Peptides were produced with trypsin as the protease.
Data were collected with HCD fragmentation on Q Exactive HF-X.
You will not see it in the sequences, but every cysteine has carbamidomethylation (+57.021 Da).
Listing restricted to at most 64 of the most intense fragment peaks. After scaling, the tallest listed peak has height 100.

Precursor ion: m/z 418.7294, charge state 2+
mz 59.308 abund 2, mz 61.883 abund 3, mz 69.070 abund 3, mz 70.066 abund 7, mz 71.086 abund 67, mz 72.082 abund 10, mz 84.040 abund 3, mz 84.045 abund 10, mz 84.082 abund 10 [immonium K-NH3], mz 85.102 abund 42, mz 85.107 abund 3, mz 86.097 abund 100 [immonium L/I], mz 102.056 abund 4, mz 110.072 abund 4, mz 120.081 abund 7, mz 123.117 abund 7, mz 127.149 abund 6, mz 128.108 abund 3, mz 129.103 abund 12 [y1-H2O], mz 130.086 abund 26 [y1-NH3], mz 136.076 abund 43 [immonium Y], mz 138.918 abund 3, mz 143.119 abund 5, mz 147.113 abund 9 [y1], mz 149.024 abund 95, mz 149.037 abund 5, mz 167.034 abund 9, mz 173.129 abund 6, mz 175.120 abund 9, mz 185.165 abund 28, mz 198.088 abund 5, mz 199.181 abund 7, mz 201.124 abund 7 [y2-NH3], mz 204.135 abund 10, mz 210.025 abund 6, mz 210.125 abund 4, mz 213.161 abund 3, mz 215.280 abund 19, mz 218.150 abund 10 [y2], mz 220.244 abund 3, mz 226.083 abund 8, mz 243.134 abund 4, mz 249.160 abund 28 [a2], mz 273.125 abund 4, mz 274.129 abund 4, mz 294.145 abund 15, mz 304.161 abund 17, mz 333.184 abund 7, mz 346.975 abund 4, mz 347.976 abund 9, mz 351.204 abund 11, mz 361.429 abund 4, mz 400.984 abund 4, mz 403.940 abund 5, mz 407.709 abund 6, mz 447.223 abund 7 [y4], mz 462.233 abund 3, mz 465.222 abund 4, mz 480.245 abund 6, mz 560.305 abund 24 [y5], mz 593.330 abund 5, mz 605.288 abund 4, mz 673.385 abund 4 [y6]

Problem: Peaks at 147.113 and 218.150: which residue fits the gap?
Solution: The gap comes to 71.037. The residue that fits is alanine (A), residue mass 71.037.

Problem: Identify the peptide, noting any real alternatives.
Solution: YILNDAK
How sure: 0.95
Next best: none found

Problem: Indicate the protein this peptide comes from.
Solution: Presequence protease, mitochondrial (CYM1, P32898), residues 892 to 898.

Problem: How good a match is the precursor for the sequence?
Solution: Compared with the calculated m/z (418.7293), the error amounts to +0.3 ppm.

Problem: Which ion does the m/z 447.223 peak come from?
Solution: The peak at m/z 447.223 is y4: the last 4 residues (NDAK), charge 1+.

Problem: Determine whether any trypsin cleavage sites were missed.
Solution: None.